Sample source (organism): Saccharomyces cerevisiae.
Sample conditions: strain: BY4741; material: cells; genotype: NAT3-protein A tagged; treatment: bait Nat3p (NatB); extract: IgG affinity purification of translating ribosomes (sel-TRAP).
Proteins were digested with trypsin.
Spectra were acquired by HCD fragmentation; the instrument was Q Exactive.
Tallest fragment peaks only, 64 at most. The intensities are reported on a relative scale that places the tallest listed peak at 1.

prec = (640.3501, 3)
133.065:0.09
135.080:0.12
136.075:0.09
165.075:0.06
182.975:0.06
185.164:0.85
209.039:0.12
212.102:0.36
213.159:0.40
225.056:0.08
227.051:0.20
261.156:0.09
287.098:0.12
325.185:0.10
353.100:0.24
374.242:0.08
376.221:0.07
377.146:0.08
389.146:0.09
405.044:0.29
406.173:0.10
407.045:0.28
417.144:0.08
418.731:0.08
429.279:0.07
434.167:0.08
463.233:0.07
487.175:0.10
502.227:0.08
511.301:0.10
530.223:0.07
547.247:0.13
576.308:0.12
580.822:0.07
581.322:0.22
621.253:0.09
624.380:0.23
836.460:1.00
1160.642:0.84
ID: VIGNDFLPNLPDLHLNK - probable
Formula: C88H139N23O25
Error: -1.4 ppm
Matched intensity: 62%
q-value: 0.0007
Source protein: 5'-3' exoribonuclease 1 (XRN1, P22147)
Position in protein: 287-303
Order not shown by the fragments: V1-I2, G3-L7, P8-L10, P11-D12, N16-K17
Annotated peaks: 185.164 a2, 212.102 internal PN, 213.159 b2, 261.156 y2, 287.098 internal GND, 325.185 internal LPN, 374.242 y3, 377.146 internal NDF, 418.731 y7^2+, 434.167 internal GNDF, 511.301 y4, 576.308 internal PDLHL, 580.822 y10^2+, 624.380 y5, 836.460 y7, 1160.642 y10